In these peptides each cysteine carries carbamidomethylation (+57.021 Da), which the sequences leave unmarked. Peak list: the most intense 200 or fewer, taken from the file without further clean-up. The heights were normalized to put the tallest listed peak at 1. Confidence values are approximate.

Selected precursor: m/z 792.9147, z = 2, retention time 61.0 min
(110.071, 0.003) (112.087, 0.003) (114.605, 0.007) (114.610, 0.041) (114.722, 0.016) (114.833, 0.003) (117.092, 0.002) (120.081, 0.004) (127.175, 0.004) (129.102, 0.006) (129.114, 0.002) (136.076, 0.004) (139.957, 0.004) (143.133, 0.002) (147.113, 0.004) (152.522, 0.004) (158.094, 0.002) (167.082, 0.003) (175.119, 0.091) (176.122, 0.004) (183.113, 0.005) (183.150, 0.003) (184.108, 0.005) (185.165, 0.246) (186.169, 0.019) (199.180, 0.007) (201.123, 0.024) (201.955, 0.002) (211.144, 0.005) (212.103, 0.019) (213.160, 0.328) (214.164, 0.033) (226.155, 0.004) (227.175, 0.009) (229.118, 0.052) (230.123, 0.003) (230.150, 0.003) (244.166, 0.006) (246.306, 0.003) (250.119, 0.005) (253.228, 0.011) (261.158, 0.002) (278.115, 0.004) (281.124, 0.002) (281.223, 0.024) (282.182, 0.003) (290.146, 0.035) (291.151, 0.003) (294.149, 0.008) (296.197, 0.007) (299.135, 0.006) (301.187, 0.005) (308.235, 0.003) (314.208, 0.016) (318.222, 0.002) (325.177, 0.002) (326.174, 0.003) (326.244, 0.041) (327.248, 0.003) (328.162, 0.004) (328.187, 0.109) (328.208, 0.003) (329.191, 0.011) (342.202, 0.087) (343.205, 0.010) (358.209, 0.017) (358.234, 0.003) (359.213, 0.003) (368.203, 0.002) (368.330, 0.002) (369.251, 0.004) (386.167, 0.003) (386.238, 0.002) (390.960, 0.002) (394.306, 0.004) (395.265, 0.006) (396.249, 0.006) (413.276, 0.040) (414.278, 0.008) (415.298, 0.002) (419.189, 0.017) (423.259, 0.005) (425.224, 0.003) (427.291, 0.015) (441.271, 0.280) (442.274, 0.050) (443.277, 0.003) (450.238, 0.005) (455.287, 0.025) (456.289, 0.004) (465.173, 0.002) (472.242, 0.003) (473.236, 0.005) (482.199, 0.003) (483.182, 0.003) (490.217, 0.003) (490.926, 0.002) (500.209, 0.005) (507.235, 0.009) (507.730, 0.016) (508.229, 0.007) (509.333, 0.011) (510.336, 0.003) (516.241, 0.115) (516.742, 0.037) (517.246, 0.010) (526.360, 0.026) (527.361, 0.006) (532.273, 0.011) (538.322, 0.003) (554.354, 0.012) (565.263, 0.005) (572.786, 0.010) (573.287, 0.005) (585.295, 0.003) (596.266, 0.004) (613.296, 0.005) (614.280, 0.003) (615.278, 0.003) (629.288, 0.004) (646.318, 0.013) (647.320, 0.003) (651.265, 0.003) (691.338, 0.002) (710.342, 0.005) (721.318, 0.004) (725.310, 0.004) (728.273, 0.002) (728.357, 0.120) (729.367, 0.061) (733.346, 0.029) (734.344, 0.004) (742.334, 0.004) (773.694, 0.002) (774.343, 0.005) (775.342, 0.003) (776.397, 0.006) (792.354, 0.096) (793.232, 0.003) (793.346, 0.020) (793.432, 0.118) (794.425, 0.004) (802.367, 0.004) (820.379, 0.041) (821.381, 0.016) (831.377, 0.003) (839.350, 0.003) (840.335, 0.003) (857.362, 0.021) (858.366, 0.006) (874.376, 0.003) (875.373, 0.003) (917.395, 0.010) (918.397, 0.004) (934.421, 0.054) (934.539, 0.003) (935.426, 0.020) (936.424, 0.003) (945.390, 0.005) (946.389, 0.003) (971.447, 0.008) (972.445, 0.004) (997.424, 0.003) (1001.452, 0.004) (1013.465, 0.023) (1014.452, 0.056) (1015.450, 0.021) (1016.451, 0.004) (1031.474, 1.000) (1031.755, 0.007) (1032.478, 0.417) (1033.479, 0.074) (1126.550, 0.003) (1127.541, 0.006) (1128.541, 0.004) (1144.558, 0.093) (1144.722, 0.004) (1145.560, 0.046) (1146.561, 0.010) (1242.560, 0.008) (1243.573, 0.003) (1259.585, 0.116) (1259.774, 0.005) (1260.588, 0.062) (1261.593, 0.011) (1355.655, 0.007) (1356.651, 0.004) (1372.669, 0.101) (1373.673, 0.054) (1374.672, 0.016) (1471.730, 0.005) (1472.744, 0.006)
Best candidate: IVLDIPNSSNLEDR - 99%
Chemical formula: C67H113N19O25 | Calculated monoisotopic mass: 1583.8155 Da | Share of listed intensity explained: 81% | Protein: 2-hydroxyacyl-CoA dehydratase (GQ588_12615, A0A857DJ96) | Taxon: Dehalobacter restrictus | Measured neutral mass: 1583.815 Da | Termini: one end was not made by the enzyme | Order taken from the database: none
Fragment assignments:
  112.087 imm(R-NH3)
  129.114 imm(R)
  158.094 y1-NH3
  175.119 y1
  176.122 y1 isotope
  183.150 int IP-CO
  184.108 int PN-CO
  185.165 a2
  186.169 a2 isotope
  201.123 int LD-CO
  211.144 int IP
  212.103 int PN
  213.160 b2
  214.164 b2 isotope
  229.118 int LD
  230.123 int LD isotope
  281.124 int PNS-H2O
  290.146 y2
  291.151 y2 isotope
  299.135 int PNS
  308.235 b3-H2O
  326.244 b3
  327.248 b3 isotope
  328.187 int VLD
  329.191 int VLD isotope
  342.202 int LDI
  343.205 int LDI isotope
  386.167 int PNSS
  413.276 a4
  414.278 a4 isotope
  419.189 y3
  423.259 b4-H2O
  441.271 b4
  442.274 b4 isotope
  443.277 b4 2nd isotope
  500.209 int PNSSN
  507.235 y9-H2O++
  507.730 y9-NH3++
  508.229 y9-NH3++ isotope
  516.241 y9++
  516.742 y9++ isotope
  517.246 y9++ 2nd isotope
  526.360 a5
  527.361 a5 isotope
  532.273 y4
  554.354 b5
  572.786 y10++
  573.287 y10++ isotope
  613.296 int PNSSNL
  629.288 y5-NH3
  646.318 y5
  647.320 y5 isotope
  733.346 y6
  734.344 y6 isotope
  802.367 y7-H2O
  820.379 y7
  821.381 y7 isotope
  917.395 y8-NH3
  918.397 y8-NH3 isotope
  934.421 y8
  935.426 y8 isotope
  936.424 y8 2nd isotope
  1013.465 y9-H2O
  1014.452 y9-NH3
  1015.450 y9-NH3 isotope
  1016.451 y9-NH3 2nd isotope
  1031.474 y9
  1032.478 y9 isotope
  1033.479 y9 2nd isotope
  1126.550 y10-H2O
  1127.541 y10-NH3
  1128.541 y10-NH3 isotope
  1144.558 y10
  1145.560 y10 isotope
  1146.561 y10 2nd isotope
  1242.560 y11-NH3
  1243.573 y11-NH3 isotope
  1259.585 y11
  1260.588 y11 isotope
  1261.593 y11 2nd isotope
  1355.655 y12-NH3
  1356.651 y12-NH3 isotope
  1372.669 y12
  1373.673 y12 isotope
  1374.672 y12 2nd isotope
  1471.730 y13
  1472.744 y13 isotope

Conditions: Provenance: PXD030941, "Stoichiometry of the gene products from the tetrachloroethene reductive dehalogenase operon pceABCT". Source organism: Dehalobacter restrictus. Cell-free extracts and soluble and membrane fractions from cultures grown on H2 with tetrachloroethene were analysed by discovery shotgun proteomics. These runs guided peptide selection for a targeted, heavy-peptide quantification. Peptides were generated by digestion with trypsin. MS instrument: Orbitrap Exploris 480 | fragmentation: HCD.